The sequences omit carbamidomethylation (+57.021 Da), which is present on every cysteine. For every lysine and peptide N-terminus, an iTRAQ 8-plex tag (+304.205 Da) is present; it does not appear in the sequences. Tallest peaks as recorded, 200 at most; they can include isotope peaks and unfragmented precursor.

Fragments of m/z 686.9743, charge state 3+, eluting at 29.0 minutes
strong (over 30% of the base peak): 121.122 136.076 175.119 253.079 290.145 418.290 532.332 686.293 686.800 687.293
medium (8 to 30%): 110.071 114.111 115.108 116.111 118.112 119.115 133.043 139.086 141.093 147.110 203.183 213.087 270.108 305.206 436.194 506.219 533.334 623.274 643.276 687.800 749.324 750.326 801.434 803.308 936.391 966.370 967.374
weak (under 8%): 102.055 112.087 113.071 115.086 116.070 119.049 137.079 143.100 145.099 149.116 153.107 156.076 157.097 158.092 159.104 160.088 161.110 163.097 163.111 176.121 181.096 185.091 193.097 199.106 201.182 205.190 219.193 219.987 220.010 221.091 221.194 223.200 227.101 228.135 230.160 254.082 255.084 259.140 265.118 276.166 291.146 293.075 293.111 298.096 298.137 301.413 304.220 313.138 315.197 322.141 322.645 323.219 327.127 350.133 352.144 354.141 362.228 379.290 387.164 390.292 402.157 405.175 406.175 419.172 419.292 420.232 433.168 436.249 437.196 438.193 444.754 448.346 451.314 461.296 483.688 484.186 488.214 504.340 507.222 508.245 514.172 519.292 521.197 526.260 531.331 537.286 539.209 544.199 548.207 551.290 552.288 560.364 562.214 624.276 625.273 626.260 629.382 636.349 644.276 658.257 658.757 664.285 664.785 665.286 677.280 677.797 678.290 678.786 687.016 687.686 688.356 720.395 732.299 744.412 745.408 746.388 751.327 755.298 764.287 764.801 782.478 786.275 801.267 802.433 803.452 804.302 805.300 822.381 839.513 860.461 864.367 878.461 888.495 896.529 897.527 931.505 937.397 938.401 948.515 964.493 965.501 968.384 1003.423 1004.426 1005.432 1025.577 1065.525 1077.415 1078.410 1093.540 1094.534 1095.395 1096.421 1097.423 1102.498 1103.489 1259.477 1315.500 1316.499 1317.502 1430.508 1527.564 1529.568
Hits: {"INPDGYEYCHTDDR": "near certain"}
Modified residues: only the fixed ones | Molecular formula: C80[13C]7H127N24[15N]O31S | Monoisotopic mass: 2057.9056 Da | Mass error: -2.2 ppm | Matched intensity: 46% | Backbone bonds with an ion: 13 of 13 | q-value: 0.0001 | From protein: Carboxypeptidase B (C7M84_024973, A0A3R7SYN4) | Species: Penaeus vannamei
Explained peaks: 136.076 (immonium Y); 532.332 (b2); 290.145 (y2); 121.122 (reporter); 418.290 (b1); 175.119 (y1); 119.115 (reporter); 118.112 (reporter); 801.434 (b5); 110.071 (immonium H); 966.370 (y7); 643.276 (y5); 114.111 (reporter); 115.108 (reporter); 803.308 (y6); 506.219 (y4); 116.111 (reporter); 133.043 (immonium C(cam)); 533.334 (b2 13C); 213.087 (int PD); 270.108 (int PDG); 967.374 (y7 13C); 405.175 (y3); 744.412 (b4); 1093.540 (b7); 1095.395 (y8); 802.433 (b5 13C); 102.055 (immonium E); 1315.500 (y10); 644.276 (y5 13C); 964.493 (b6); 322.141 (y5++); 193.097 (int GY-CO); 390.292 (a1); 387.164 (y3-H2O); 504.340 (a2); 137.079 (immonium Y 13C); 291.146 (y2 13C); 112.087 (immonium R-NH3); 419.292 (b1 13C); 402.157 (y6++); 562.214 (int PDGYE); 764.287 (y12++); 968.384 (y7 13C2); 158.092 (y1-NH3); 1316.499 (y10 13C); 658.257 (y10++); 298.096 (int CH); 483.688 (y7++); 507.222 (y4 13C); 1077.415 (y8-H2O); 1094.534 (b7 13C); 658.757 (y10++ 13C); 185.091 (int PD-CO); 1078.410 (y8-H2O 13C); 176.121 (y1 13C); 629.382 (b3); 221.091 (int GY); 265.118 (int YE-CO); 322.645 (y5++ 13C); 293.111 (int YE); 354.141 (int HTD); 786.275 (y6-NH3); 965.501 (b6 13C); 1317.502 (y10 13C2); 484.186 (y7++ 13C); 406.175 (y3 13C); 626.260 (y5-NH3); 1527.564 (y12); 327.127 (int NPD); 433.168 (int PDGY); 350.133 (int GYE); 1430.508 (y11); 539.209 (y8-H2O++); 313.138 (y5-H2O++); 514.172 (int CHTD); 755.298 (y12-H2O++); 548.207 (y8++); 488.214 (y4-H2O)

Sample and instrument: Sample origin: Penaeus vannamei. Recorded for this sample: material: hepatopancreas; treatment: white spot syndrome virus infection; time: 12 h post infection. The peptides come from proteins digested with trypsin. These spectra were measured on Q Exactive HF.